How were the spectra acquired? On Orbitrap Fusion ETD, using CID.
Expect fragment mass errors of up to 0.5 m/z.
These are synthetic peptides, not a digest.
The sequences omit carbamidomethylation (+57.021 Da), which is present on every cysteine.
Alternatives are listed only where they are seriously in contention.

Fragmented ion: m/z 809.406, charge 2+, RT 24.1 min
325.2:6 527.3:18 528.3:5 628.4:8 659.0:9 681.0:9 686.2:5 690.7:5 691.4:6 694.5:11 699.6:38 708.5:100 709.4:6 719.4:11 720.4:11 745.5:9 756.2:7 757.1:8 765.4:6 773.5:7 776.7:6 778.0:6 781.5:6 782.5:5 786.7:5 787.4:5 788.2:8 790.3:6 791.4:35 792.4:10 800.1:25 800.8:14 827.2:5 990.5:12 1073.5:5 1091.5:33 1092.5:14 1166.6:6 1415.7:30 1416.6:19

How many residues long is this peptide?
Number of residues: 16.

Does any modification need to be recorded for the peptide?
No, nothing to report.

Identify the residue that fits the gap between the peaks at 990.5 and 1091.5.
Observed difference: 101.0. Matching residue: threonine (T). Residue mass: 101.0.

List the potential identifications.
NHLSPQQGGATPQVPS
ID confidence: confident
Not ruled out: none found

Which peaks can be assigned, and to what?
527.3 y5+, 528.3 y5+ 13C, 628.4 y6+, 659.0 b13++, 699.6 y7+ or b14-H2O++, 708.5 b14++, 756.2 y8+, 757.1 b15++, 787.4 b7-H2O+, 788.2 b7-NH3+, 990.5 b10+, 1073.5 b11-H2O+, 1091.5 b11+, 1092.5 b11+ 13C, 1166.6 y12+, 1415.7 b14+, 1416.6 b14+ 13C

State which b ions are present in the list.
b10, b11, b13, b14 and b15.

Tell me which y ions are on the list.
y5, y6, y8 and y12.

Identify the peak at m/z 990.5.
You are looking at b10+ at m/z 990.5, which corresponds to the first 10 residues (NHLSPQQGGA), charge 1+.